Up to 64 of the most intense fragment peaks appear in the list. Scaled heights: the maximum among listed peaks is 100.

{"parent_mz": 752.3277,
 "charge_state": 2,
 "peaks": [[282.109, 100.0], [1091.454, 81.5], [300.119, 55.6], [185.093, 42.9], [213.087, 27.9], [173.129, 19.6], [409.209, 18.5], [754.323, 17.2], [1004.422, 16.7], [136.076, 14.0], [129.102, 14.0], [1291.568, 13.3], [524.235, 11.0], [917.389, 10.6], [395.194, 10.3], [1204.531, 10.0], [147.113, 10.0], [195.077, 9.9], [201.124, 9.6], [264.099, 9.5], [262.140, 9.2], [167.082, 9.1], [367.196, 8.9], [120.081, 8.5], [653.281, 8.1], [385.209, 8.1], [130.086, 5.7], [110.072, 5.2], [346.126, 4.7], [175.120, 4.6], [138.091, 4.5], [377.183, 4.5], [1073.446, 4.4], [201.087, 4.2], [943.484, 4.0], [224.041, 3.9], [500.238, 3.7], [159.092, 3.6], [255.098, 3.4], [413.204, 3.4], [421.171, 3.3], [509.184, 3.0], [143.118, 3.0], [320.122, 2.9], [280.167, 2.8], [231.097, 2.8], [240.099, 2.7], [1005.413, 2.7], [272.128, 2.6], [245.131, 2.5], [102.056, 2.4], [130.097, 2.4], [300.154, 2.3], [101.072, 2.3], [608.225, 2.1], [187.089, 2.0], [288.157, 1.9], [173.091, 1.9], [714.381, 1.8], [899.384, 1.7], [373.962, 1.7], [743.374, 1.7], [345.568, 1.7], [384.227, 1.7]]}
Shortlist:
1. DPSISSYTEDFDK | almost certain
PTMs: none; Formula: C65H94N14O27; Cleavages seen: 11 of 12; Protein's organism: Bacillus subtilis; Neutral mass: 1502.641 Da; Residues the ladder does not order: D1-P2
Annotated peaks: 282.109 b3-18, 1091.454 y9, 300.119 b3, 185.093 a2, 213.087 b2, 173.129 int(SI-28), 409.209 y3, 754.323 y6, 1004.422 y8, 136.076 imm(Y), 129.102 y1-18, 1291.568 y11, 524.235 y4, 917.389 y7, 395.194 b4-18, 1204.531 y10, 147.113 y1, 195.077 b2-18, 201.124 int(SI), 262.140 y2, 120.081 imm(F), 653.281 y5, 385.209 a4, 130.086 y1-17, 346.126 int(TED), 1073.446 y9-18, 500.238 b5, 413.204 b4, 231.097 int(TE), 102.056 imm(E), 288.157 int(SIS), 899.384 y7-18

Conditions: Material from Bacillus subtilis subsp. subtilis str. 168 was analysed. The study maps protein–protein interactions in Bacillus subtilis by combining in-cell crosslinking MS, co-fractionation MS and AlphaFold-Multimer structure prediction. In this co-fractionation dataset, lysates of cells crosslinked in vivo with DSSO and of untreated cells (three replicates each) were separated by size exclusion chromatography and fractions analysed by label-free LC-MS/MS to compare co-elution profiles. Conditions of this sample: strain: 168. Protein cleavage by trypsin. Spectrometer: Q Exactive.